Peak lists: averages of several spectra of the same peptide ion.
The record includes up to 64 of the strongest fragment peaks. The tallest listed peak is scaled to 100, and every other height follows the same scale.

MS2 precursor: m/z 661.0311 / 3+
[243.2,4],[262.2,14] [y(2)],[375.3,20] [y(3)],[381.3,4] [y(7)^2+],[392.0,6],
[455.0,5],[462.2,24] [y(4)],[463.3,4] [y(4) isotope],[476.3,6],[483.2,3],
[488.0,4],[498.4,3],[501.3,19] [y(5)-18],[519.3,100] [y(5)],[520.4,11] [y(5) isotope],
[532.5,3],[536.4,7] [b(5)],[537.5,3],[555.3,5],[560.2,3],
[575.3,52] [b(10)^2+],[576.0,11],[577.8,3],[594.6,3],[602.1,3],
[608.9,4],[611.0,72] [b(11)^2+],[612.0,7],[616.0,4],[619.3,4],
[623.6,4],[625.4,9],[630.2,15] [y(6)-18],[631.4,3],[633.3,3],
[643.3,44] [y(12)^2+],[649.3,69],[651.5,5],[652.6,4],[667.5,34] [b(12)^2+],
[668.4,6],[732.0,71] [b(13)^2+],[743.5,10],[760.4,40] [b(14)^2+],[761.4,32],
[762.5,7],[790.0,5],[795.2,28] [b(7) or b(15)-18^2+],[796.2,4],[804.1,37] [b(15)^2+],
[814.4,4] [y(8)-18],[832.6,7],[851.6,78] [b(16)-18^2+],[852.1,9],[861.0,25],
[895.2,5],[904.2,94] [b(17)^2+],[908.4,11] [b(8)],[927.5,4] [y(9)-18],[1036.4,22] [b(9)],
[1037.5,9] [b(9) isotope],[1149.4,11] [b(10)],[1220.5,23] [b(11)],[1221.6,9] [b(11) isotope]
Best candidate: LPDPIC(cam)VIQLALEGSISR - 0.99
Elemental formula: C87H149N23O27S; Calculated monoisotopic mass: 1980.0714 Da; Backbone bonds with an ion: 12 of 17; Protein: RNA cytidine acetyltransferase (nat10, P87115); Taxon: Schizosaccharomyces pombe; Stretches of unproven order: L1-I5, V7-I8

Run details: The sample was taken from Schizosaccharomyces pombe. Ion dissociation was performed by CID. Fragment m/z values are accurate only to about 0.5.